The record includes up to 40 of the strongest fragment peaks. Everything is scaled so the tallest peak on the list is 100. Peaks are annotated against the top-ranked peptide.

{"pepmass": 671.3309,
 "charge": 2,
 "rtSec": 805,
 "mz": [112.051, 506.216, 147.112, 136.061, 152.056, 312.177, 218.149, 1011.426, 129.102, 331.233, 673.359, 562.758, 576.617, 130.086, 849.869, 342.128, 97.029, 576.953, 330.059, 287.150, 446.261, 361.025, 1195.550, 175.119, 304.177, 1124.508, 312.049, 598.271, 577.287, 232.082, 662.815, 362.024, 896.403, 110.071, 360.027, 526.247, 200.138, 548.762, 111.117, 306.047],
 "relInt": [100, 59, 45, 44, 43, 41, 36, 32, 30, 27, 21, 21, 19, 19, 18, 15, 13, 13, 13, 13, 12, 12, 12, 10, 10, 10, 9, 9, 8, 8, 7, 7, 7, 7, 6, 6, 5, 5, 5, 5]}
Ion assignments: 147.112 -> y1 +K, 218.149 -> y2 +A, 331.233 -> y3 +L, 446.261 -> y4 +D, 304.177 -> b2 +FR, 896.403 -> b7, 1011.426 -> b8 +D, 506.216 -> b8++, 1124.508 -> b9 +L, 562.758 -> b9++, 1195.550 -> b10 +A, 598.271 -> b10++, 129.102 -> y1-H2O, 130.086 -> y1-NH3, 200.138 -> y2-H2O, 287.150 -> b2-NH3, 662.815 -> prec-NH3++, 342.128 -> internal DPE, 526.247 -> internal PEDLA, 110.071 -> immonium H
Candidate peptides:
1. FRHNDPEDLAK - 99%
Elemental formula: C58H88N18O19; Share of listed intensity explained: 49%; Bond coverage: 5 of 10; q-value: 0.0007; Protein: Serine palmitoyltransferase (spt, A0A0H3C7E9); Residues: 154-164; Organism: Caulobacter vibrioides; Observed mass: 1340.647 Da; Residues the ladder does not order: F1-R2, H3-E7

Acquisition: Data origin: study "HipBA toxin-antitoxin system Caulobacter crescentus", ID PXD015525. The origin of the sample is Caulobacter vibrioides NA1000. Conditions of this sample: strain: NA1000; material: cells; genotype: wild type; time: exponential phase; medium: PYE; extract: SCX fraction, IMAC phosphopeptide enrichment. The digesting enzyme was trypsin. Fragmentation: HCD; instrument: Q Exactive.